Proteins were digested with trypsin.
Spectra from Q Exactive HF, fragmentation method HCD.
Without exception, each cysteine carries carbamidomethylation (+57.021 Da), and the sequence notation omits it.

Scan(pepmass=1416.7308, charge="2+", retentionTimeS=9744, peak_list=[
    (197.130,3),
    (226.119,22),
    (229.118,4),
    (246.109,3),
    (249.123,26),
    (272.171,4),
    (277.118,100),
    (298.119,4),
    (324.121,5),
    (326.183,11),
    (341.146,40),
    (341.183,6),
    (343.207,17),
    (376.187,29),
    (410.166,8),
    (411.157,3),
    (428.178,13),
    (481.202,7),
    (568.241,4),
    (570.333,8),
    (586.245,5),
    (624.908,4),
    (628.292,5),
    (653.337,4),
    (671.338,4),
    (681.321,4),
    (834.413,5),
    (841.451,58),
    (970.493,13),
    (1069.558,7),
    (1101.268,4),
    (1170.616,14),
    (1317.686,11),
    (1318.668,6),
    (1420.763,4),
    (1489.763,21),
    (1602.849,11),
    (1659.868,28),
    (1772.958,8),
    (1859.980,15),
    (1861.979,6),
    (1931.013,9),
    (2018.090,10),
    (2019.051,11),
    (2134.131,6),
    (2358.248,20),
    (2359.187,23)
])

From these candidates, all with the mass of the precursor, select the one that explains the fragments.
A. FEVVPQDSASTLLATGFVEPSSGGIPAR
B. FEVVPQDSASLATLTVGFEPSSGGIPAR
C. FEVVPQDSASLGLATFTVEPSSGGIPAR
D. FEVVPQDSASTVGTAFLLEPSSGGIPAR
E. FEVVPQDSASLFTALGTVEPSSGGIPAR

Answer C: FEVVPQDSASLGLATFTVEPSSGGIPAR.

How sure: 0.99
Identified fragments: 343.207 y3 | 570.333 y6 | 841.451 y9 | 970.493 y10 | 1069.558 y11 | 1170.616 y12 | 1317.686 y13 | 1489.763 y15 | 1602.849 y16 | 1659.868 y17 | 1772.958 y18 | 1859.980 y19 | 1931.013 y20 | 277.118 b2 | 376.187 b3 | 326.183 y3-NH3 | 249.123 a2 | 226.119 int. PQ | 229.118 int. EV | 246.109 int. SAS | 341.146 int. PQD | 428.178 int. PQDS | 586.245 int. PQDSAS